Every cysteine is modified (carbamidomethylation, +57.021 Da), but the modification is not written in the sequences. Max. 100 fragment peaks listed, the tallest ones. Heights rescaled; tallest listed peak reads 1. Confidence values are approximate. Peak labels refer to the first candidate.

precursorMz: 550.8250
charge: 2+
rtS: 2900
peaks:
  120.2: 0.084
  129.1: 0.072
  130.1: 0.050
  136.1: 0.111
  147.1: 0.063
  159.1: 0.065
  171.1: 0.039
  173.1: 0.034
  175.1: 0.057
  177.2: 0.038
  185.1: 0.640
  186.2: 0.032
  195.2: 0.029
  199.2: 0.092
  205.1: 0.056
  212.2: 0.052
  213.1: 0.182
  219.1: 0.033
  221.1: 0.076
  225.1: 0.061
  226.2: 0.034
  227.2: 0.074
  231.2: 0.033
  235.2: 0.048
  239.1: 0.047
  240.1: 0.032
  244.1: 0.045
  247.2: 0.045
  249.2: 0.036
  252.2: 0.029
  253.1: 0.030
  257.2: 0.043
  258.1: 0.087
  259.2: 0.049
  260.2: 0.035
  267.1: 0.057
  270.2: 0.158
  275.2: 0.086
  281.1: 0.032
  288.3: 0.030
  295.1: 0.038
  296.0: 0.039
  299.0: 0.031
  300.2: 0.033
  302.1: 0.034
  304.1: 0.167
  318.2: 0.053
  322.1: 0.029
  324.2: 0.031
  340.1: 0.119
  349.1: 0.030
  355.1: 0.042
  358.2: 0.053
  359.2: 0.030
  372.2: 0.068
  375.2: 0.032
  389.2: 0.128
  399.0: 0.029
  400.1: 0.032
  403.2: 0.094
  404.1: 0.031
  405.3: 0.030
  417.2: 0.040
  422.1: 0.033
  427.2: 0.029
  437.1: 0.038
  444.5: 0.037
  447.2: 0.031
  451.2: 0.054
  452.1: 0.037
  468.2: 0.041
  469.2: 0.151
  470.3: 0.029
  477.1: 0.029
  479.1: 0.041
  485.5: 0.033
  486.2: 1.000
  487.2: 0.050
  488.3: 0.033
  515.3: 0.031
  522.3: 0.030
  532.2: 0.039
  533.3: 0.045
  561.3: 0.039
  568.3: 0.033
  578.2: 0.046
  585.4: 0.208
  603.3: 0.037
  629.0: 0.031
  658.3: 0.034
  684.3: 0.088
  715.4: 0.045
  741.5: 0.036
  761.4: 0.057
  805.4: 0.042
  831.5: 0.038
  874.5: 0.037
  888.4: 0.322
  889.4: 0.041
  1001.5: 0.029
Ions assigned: y1 +K = 147.1, y2 +Q = 275.2, y3 +N = 389.2, y4 +P = 486.2, y5 +V = 585.4, y6 +V = 684.3, y7 +F = 831.5, y8 +G = 888.4, y9 +I = 1001.5, b2 +VI = 213.1, b3 +G = 270.2, b4 +F = 417.2, y1-H2O = 129.1, y2-H2O = 257.2, y2-NH3 = 258.1, y3-NH3 = 372.2, y4-H2O = 468.2, y4-NH3 = 469.2, y5-NH3 = 568.3, b2-H2O = 195.2, b3-H2O = 252.2, a2 = 185.1, imm F = 120.2, y4-NH3 isotope = 470.3, y4 isotope = 487.2, y8 isotope = 889.4
Top hit: VIGFVVPNQK
Chance of being right: 0.99
Other contenders: nothing close
Calculated mass: 1099.6390 Da
Mass error: -3.2 ppm
Matched intensity: 53%
Source protein: Fatty acid CoA ligase Acsl3 (ACSL3, O95573)
Protein positions: 621-630
Protein's organism: Homo sapiens
Observed mass: 1099.635 Da
Residues whose order the peaks leave open: none

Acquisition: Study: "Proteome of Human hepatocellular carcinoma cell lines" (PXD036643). In terms of species, the sample is from Homo sapiens. Recorded for this sample: run type: fraction series; strain: HCCLM3; material: cultured cells; health: hepatocellular carcinoma; medium: DMEM with 10% fetal bovine serum; extract: whole-cell lysate tryptic peptides, high-pH reversed-phase fractionated; fraction: 1. Peptides were generated by digestion with trypsin. Data were collected with HCD fragmentation on Q Exactive HF. MS2 resolution: low (0.5 m/z tolerance).